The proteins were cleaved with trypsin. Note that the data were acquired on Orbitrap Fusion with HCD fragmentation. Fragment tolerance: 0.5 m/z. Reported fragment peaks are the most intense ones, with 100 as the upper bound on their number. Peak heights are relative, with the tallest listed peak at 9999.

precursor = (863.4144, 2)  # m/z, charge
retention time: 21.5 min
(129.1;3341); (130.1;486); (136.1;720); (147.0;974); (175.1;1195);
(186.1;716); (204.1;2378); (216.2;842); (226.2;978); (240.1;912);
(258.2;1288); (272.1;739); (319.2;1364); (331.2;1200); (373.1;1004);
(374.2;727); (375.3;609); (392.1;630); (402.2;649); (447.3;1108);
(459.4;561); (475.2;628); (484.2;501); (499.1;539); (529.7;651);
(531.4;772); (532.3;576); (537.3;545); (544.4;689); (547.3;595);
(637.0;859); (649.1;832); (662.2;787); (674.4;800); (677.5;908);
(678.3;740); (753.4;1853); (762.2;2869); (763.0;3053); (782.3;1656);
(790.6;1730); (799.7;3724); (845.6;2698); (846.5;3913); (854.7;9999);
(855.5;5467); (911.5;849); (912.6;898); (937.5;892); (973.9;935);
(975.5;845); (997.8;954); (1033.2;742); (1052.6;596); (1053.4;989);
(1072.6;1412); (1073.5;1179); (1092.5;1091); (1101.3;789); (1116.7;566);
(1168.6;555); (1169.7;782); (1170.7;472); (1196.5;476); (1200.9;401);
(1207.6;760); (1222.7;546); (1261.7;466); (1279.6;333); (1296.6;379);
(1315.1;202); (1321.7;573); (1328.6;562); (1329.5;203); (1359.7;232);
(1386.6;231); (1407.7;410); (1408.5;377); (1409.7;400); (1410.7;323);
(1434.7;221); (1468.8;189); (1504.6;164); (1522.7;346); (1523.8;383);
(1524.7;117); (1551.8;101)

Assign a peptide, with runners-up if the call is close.
EQFNDFRDLNKDGK (confident)

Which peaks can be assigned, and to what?
147.0 -> y_1+ | 204.1 -> y_2+ | 319.2 -> y_3+ | 447.3 -> y_4+ | 674.4 -> y_6+ | 1092.5 -> y_9+ | 1207.6 -> y_10+ | 1321.7 -> y_11+ | 1468.8 -> y_12+ | 258.2 -> b_2+ | 937.5 -> b_7+ | 1279.6 -> b_10+ | 1407.7 -> b_11+ | 1522.7 -> b_12+ | 129.1 -> y_1-H2O+ | 186.1 -> y_2-H2O+ | 544.4 -> y_5-NH3+ | 240.1 -> b_2-H2O+ | 1504.6 -> b_12-H2O+ | 1551.8 -> a_13+ | 854.7 -> parent-H2O++ | 1523.8 -> b_12+ isotope

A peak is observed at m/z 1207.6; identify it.
The peak at m/z 1207.6 is assigned to y_10+, which represents the last 10 residues (DFRDLNKDGK), charge 1+.